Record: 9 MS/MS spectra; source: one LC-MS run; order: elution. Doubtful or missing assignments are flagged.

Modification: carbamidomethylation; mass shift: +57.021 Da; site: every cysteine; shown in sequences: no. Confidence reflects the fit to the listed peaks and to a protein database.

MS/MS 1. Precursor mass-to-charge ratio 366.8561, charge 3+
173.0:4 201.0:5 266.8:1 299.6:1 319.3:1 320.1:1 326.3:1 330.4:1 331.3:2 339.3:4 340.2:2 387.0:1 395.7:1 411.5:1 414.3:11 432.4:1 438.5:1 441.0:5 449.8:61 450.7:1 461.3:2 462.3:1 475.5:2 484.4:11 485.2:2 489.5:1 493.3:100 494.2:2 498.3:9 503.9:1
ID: ISAN(+0.98)NHNISK
Reliability: 55%
Runners-up: ISANN(+0.98)HNISK (30%); ISANNHN(+0.98)ISK (10%)
Observed mass: 1097.546 Da
Annotated peaks under the best match: a2 at 173.0 | b2 at 201.0 | y7++ at 414.3 | y8++ at 449.8 | y9-H2O++ at 484.4 | y9++ at 493.3

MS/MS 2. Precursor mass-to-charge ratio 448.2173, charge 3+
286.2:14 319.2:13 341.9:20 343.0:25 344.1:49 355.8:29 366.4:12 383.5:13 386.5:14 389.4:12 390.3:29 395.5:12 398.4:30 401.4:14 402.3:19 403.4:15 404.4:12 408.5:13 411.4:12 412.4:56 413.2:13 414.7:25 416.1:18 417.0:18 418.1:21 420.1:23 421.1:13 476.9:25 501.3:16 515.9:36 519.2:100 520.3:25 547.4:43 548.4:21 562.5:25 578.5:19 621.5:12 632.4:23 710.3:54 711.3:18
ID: RTCEYIESQR with an M+1 precursor
Reliability: 90%
Runners-up: none found
Modifications: only the fixed ones
Elemental formula: C54H88N18O20S
Observed mass: 1341.630 Da (M+1 peak)
Annotated peaks: y2-NH3 at 286.2 | b5++ at 355.8 | y3 or a3 at 390.3 | y6++ at 398.4 | b6++ at 412.4 | b7++ at 476.9 | y4-H2O at 501.3 | y4 at 519.2 | y5 at 632.4 | b5 at 710.3 | b5 iso1 at 711.3

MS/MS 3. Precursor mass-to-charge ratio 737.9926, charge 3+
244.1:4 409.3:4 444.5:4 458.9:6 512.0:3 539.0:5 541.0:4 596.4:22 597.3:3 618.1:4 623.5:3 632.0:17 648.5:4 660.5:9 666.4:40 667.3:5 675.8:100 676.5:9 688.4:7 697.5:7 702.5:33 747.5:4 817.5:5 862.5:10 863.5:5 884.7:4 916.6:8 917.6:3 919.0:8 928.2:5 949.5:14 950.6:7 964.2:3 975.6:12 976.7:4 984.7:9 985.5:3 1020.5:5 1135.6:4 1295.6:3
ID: VGQHEHEVCDASDSTDSIPK with an M+1 precursor
Reliability: 99%
Runners-up: none found
Modifications: only the fixed ones
Elemental formula: C89H139N27O37S
Observed mass: 2210.956 Da (M+1 peak)
Annotated peaks: y2 at 244.1 | b7++ at 409.3 | y4 at 444.5 | b8++ at 458.9 | b9++ at 539.0 | b10++ at 596.4 | b11++ at 632.0 | y12++ at 648.5 | y6 at 660.5 | b12-H2O++ at 666.4 | b12++ at 675.8 | b6 at 688.4 | y7 at 747.5 | b7 at 817.5 | y8 at 862.5 | y8 iso1 at 863.5 | b16++ at 884.7 | b8 at 916.6 | b8 iso1 at 917.6 | b17-H2O++ at 919.0 | b17++ at 928.2 | y9 at 949.5 | y9 iso1 at 950.6 | y17++ at 964.2 | b18-H2O++ at 975.6 | b18++ at 984.7 | y10 at 1020.5 | y11 at 1135.6 | y12 at 1295.6

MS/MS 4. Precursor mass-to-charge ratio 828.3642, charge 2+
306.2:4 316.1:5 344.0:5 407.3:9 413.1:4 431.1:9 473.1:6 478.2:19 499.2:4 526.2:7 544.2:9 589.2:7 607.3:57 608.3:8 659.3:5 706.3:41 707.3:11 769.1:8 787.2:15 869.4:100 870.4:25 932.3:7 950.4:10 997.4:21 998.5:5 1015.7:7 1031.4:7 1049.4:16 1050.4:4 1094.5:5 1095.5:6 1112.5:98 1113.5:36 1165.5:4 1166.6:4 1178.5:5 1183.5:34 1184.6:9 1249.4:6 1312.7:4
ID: LDDEAN(+0.98)QYVEATMR
Reliability: 98%
Runners-up: none found
Modifications: deamidation on N6
Elemental formula: C68H106N18O28S
Observed mass: 1654.714 Da
Annotated peaks: y2 at 306.2 | a3 at 316.1 | b3 at 344.0 | y3 at 407.3 | b4 at 473.1 | y4 at 478.2 | y8++ at 499.2 | b5-H2O at 526.2 | b5 at 544.2 | y5-H2O at 589.2 | y5 at 607.3 | y5 iso1 at 608.3 | b6 at 659.3 | y6 at 706.3 | y6 iso1 at 707.3 | b7 at 787.2 | y7 at 869.4 | y7 iso1 at 870.4 | b8-H2O at 932.3 | b8 at 950.4 | y8 at 997.4 | y8 iso1 at 998.5 | b9-H2O at 1031.4 | b9 at 1049.4 | b9 iso1 at 1050.4 | y9-H2O at 1094.5 | y9-NH3 at 1095.5 | y9 at 1112.5 | y9 iso1 at 1113.5 | y10-H2O at 1165.5 | b10 at 1178.5 | y10 at 1183.5 | y10 iso1 at 1184.6 | b11 at 1249.4 | y11 at 1312.7

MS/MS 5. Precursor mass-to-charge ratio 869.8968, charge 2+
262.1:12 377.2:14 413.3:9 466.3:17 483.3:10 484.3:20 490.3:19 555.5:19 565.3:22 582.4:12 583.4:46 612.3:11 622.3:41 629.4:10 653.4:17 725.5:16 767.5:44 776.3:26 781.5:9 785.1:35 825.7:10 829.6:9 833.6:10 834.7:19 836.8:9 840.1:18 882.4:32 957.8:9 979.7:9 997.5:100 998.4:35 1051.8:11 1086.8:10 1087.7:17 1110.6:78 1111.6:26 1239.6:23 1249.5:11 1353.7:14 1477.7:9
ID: AVTNNELDDNYLDSR
Reliability: 99%
Runners-up: none found
Modifications: none
Elemental formula: C71H111N21O30
Observed mass: 1737.779 Da
Annotated peaks: y2 at 262.1 | y3 at 377.2 | b5-NH3 at 483.3 | y4 at 490.3 | b6-NH3 at 612.3 | b6 at 629.4 | y5 at 653.4 | y12-H2O++ or b7-NH3 at 725.5 | y6 at 767.5 | y13++ at 785.1 | y14++ at 834.7 | y7 at 882.4 | y8 at 997.5 | y8 iso1 at 998.4 | y9 at 1110.6 | y9 iso1 at 1111.6 | y10 at 1239.6 | b11 at 1249.5 | y11 at 1353.7 | b13 at 1477.7

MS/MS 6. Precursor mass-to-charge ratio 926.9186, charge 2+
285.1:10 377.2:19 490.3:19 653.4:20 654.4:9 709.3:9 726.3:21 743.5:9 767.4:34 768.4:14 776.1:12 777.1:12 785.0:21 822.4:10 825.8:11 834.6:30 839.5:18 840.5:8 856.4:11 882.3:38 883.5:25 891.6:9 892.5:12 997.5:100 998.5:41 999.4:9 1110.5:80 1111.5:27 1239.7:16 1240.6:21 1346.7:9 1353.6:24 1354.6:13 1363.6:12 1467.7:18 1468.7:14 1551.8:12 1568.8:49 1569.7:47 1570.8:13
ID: NAVTNNELDDNYLDSR
Reliability: 99%
Runners-up: none found
Modifications: none
Elemental formula: C75H117N23O32
Observed mass: 1851.823 Da
Annotated peaks: b3 at 285.1 | y3 at 377.2 | y4 at 490.3 | y5 at 653.4 | y5 iso1 at 654.4 | b7-NH3 at 726.3 | b7 at 743.5 | y6 at 767.4 | y6 iso1 at 768.4 | y13-H2O++ at 776.1 | y13++ at 785.0 | y14++ at 834.6 | b8-NH3 at 839.5 | b8-NH3 iso1 at 840.5 | b8 at 856.4 | y7 at 882.3 | y7 iso1 at 883.5 | y8 at 997.5 | y8 iso1 at 998.5 | y9 at 1110.5 | y9 iso1 at 1111.5 | y10 at 1239.7 | y11 at 1353.6 | y11 iso1 at 1354.6 | b12 at 1363.6 | y12 at 1467.7 | y12 iso1 at 1468.7 | y13-NH3 at 1551.8 | y13 at 1568.8 | y13 iso1 at 1569.7

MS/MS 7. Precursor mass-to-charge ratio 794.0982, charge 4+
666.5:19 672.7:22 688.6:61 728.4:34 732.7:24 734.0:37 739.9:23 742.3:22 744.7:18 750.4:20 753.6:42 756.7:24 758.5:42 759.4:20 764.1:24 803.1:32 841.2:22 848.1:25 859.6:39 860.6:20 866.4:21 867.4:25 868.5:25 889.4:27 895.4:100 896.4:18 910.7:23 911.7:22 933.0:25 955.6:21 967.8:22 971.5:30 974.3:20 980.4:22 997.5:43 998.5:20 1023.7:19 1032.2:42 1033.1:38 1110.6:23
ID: KGPESFEMN(+0.98)HYNAVTNNELDDNYLDSR
Reliability: 30%
Runners-up: KGPESFEMNHYN(+0.98)AVTNNELDDNYLDSR (25%); KGPESFEMNHYNAVTN(+0.98)NELDDNYLDSR (15%); KGPESFEMNHYNAVTNN(+0.98)ELDDNYLDSR (10%)
Observed mass: 3172.364 Da
Annotated peaks under the best match: y6-NH3 at 750.4 | b13++ at 753.6 | b21+++ or b14++ at 803.1 | b23+++ at 895.4 | b25+++ at 971.5 | y8-NH3 at 980.4 | y8 at 997.5 | y8 iso1 at 998.5 | y9 at 1110.6

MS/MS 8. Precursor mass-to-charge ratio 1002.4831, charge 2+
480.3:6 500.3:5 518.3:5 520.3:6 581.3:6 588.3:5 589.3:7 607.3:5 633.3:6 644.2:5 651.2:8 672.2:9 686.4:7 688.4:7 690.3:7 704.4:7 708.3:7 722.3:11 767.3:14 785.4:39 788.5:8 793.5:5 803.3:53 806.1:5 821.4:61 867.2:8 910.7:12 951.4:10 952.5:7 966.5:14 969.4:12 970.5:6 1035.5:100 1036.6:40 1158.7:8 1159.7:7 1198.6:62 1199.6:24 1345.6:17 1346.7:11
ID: ALSGN(+0.98)SQFYPEEVTFVSK
Reliability: 65%
Runners-up: ALSGNSQ(+0.98)FYPEEVTFVSK (20%)
Observed mass: 2002.952 Da
Annotated peaks under the best match: y4 at 480.3 | y9++ at 518.3 | y5 at 581.3 | b8-H2O at 788.5 | y15++ at 867.2 | y16++ at 910.7 | b9-H2O at 951.4 | b9 at 969.4 | b9 iso1 at 970.5 | y9 at 1035.5 | y9 iso1 at 1036.6 | y10 at 1198.6 | y10 iso1 at 1199.6 | y11 at 1345.6 | y11 iso1 at 1346.7

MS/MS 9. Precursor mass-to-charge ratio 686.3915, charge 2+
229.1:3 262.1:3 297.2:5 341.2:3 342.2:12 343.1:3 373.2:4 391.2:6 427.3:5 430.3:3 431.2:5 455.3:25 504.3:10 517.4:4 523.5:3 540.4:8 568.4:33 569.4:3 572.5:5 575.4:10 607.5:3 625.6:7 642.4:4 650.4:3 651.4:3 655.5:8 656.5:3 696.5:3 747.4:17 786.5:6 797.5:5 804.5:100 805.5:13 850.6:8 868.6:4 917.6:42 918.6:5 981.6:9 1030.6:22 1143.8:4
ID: N(+0.98)LILIGATAIEDK
Reliability: 99%
Runners-up: none found
Modifications: deamidation on N1
Elemental formula: C61H106N14O21
Observed mass: 1370.768 Da
Annotated peaks: b2 at 229.1 | y2 at 262.1 | b3 at 342.2 | y3-H2O at 373.2 | y3 at 391.2 | a4 at 427.3 | b4 at 455.3 | y4 at 504.3 | a5 at 540.4 | b5 at 568.4 | b5 iso1 at 569.4 | y11++ at 572.5 | y5 at 575.4 | b6-H2O at 607.5 | b6 at 625.6 | b7 at 696.5 | y7 at 747.4 | y8-H2O at 786.5 | b8 at 797.5 | y8 at 804.5 | y8 iso1 at 805.5 | b9-H2O at 850.6 | b9 at 868.6 | y9 at 917.6 | y9 iso1 at 918.6 | b10 at 981.6 | y10 at 1030.6 | y11 at 1143.8

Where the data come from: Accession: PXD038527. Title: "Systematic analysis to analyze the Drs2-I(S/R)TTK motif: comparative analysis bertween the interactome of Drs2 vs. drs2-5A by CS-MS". The sample comes from Saccharomyces cerevisiae. enzyme=trypsin. Measured on LTQ Orbitrap Velos (CID). Fragment tolerance: 0.5 m/z.